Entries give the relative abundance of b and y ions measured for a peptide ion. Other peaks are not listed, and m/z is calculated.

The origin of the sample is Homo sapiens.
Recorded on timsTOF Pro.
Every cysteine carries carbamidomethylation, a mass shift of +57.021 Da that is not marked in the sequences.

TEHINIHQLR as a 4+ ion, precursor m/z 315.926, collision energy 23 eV
277.164	65	y4(2+)
288.203	75	y2
368.156	49	b3
390.727	99	y6(2+)
416.262	69	y3
553.320	100	y4
666.405	21	y5
780.448	77	y6

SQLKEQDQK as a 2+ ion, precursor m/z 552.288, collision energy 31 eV
216.098	56	b2
275.171	61	y2
329.182	44	b3
390.198	86	y3
457.277	11	b4
518.257	72	y4
586.320	53	b5
647.299	49	y5
714.378	68	b6
775.394	38	y6
829.405	100	b7
888.479	72	y7

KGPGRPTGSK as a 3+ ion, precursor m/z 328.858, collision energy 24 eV
291.166	65	y3
351.698	79	y7(2+)
392.214	68	y4
400.225	66	y8(2+)
428.735	62	y9(2+)
489.267	73	y5
496.299	29	b5
645.368	25	y6
702.389	100	y7
799.442	66	y8

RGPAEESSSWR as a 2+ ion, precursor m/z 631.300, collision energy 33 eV
448.230	25	y3
511.262	82	b5
535.262	55	y4
622.294	63	y5
640.305	100	b6
727.337	58	b7
751.337	32	y6
814.369	26	b8
901.401	53	b9
951.417	39	y8
1048.469	25	y9
1087.480	13	b10
1105.491	23	y10

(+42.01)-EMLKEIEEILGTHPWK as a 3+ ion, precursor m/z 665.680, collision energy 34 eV
284.156	41	y4(2+)
333.192	8	y2
363.190	69	y6(2+)
458.228	20	b7(2+)
540.795	35	y9(2+)
544.280	34	b4
579.292	69	b9(2+)
605.317	45	y10(2+)
661.859	42	y11(2+)
673.323	81	b5
726.380	100	y12(2+)
783.398	44	b13(2+)
786.407	46	b6
912.490	31	y15(2+)
915.449	38	b7
1080.584	49	y9
1209.626	35	y10

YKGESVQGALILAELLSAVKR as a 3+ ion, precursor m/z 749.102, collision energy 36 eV
292.166	31	b2
337.221	26	y6(2+)
349.187	25	b3
393.763	41	y7(2+)
402.282	36	y3
425.209	21	b8(2+)
458.285	11	y8(2+)
460.727	34	b9(2+)
473.319	25	y4
478.230	19	b4
493.803	21	y9(2+)
517.269	40	b10(2+)
550.345	24	y10(2+)
560.352	100	y5
565.262	11	b5
573.811	29	b11(2+)
606.887	5	y11(2+)
630.353	40	b12(2+)
663.429	21	y12(2+)
664.330	12	b6
665.872	17	b13(2+)
673.436	50	y6
727.459	40	y14(2+)
730.393	12	b14(2+)
786.520	38	y7
786.935	5	b15(2+)
791.488	32	y15(2+)
792.389	22	b7
841.022	10	y16(2+)
849.410	5	b8
884.538	13	y17(2+)
915.562	43	y8
920.447	22	b9
977.570	21	y19(2+)
986.599	21	y9
1033.531	28	b10
1099.683	9	y10
1146.615	31	b11
1212.767	22	y11
1259.699	5	b12
1459.779	26	b14